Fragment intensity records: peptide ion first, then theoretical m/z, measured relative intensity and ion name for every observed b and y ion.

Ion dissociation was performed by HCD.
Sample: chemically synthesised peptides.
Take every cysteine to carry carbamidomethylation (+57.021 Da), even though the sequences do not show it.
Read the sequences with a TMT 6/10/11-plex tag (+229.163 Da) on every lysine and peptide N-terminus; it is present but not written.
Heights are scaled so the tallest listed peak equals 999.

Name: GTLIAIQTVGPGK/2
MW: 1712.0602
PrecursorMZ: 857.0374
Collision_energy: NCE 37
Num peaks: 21
287.192 100 b1
376.276 220 y1
388.239 380 b2
433.297 40 y2
501.323 759 b3
530.350 539 y3
587.371 999 y4
614.407 729 b4
685.445 849 b5
686.440 410 y5
787.488 250 y6
798.529 340 b6
915.546 180 y7
926.587 230 b7
1027.635 150 b8
1028.630 150 y8
1099.667 150 y9
1126.703 50 b9
1183.725 60 b10
1212.751 40 y10
1325.835 10 y11

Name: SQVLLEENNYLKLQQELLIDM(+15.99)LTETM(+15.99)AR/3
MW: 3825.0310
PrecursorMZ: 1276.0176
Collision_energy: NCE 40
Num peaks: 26
175.119 250 y1
246.156 130 y2
317.202 380 b1
393.191 40 y3
445.261 949 b2
494.239 60 y4
544.329 999 b3
623.282 60 y5
657.413 939 b4
724.329 20 y6
770.497 519 b5
899.540 440 b6
945.540 350 b12++
984.449 20 y8
1002.083 130 b13++
1028.583 230 b7
1066.112 160 b14++
1130.141 90 b15++
1142.625 130 b8
1194.662 190 b16++
1251.204 120 b17++
1256.668 160 b9
1307.746 60 b18++
1364.288 20 b19++
1419.732 100 b10
1532.816 70 b11

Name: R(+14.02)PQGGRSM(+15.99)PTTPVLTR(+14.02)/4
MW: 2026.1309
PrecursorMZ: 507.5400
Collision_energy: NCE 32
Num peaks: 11
189.135 30 y1
290.182 10 y2
300.197 40 y5++
403.266 20 y3
476.924 20 b11+++
491.791 999 b7++
502.335 10 y4
542.298 20 b13+++
579.993 20 b14+++
599.388 60 y5
700.435 20 y6

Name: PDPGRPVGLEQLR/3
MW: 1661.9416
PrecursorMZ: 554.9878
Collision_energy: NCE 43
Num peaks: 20
175.119 320 y1
288.203 40 y2
376.716 40 b5++
416.262 100 y3
442.250 999 b2
456.269 20 y8++
503.288 50 b8++
534.320 10 y9++
545.304 40 y4
559.830 50 b9++
562.830 10 y10++
596.324 50 b4
611.357 889 y11++
624.351 110 b10++
658.388 20 y5
688.380 30 b11++
715.410 160 y6
744.922 10 b12++
814.478 60 y7
911.531 310 y8

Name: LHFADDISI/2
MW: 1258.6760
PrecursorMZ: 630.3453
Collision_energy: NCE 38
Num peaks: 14
132.102 50 y1
219.134 120 y2
343.254 70 b1
349.713 120 b4++
407.226 260 b5++
464.740 999 b6++
480.313 340 b2
521.282 10 b7++
564.798 10 b8++
627.382 70 b3
698.419 30 b4
813.446 50 b5
928.473 220 b6
1041.557 10 b7

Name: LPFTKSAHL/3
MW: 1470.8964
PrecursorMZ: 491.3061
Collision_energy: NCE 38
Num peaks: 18
132.102 30 y1
269.161 400 y2
340.198 20 y3
343.254 729 b1
392.748 10 y5++
427.230 20 y4
440.307 30 b2
443.271 20 y6++
523.344 340 b5++
565.332 120 y8++
566.860 759 b6++
587.375 130 b3
602.379 999 b7++
670.908 30 b8++
688.423 30 b4
784.488 10 y5
885.536 10 y6
1129.657 10 y8

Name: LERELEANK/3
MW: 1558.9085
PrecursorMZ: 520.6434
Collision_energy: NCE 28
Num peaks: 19
245.663 53 y2++
281.182 53 y3++
314.703 228 b3++
343.254 53 b1
376.276 298 y1
379.224 280 b4++
402.245 35 y5++
435.766 140 b5++
472.297 158 b2
490.319 579 y2
500.287 999 b6++
535.806 228 b7++
544.817 421 y7++
561.356 894 y3
592.827 263 b8++
609.338 70 y8++
690.398 210 y4
803.482 105 y5
932.525 70 y6

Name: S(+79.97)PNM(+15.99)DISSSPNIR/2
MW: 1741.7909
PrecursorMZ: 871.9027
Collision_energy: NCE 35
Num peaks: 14
175.119 420 y1
288.203 90 y2
397.169 999 b1
402.246 20 y3
499.299 320 y4
586.331 150 y5
608.264 110 b3
673.363 140 y6
760.395 310 y7
870.327 80 b5
873.479 669 y8
988.506 160 y9
1135.541 20 y10
1346.637 70 y12

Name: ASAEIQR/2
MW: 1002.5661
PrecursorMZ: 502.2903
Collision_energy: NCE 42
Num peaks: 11
175.119 659 y1
301.207 130 b1
303.178 50 y2
388.239 110 b2
416.262 180 y3
459.276 230 b3
545.304 20 y4
588.319 999 b4
616.341 60 y5
701.403 160 b5
703.373 120 y6

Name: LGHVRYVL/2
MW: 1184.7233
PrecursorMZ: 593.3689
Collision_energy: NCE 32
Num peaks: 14
231.170 50 y2
318.705 30 b4++
343.254 220 b1
394.234 20 y3
396.756 559 b5++
400.276 80 b2
478.287 250 b6++
527.822 549 b7++
537.335 999 b3
550.335 60 y4
636.403 110 b4
649.403 70 y5
786.462 60 y6
843.484 310 y7

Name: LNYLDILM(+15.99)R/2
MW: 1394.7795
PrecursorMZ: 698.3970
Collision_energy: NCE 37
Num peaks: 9
175.119 322 y1
343.254 193 b1
457.297 161 b2
548.323 97 y4
620.361 193 b3
733.445 97 b4
848.472 999 b5
961.556 290 b6
1074.640 129 b7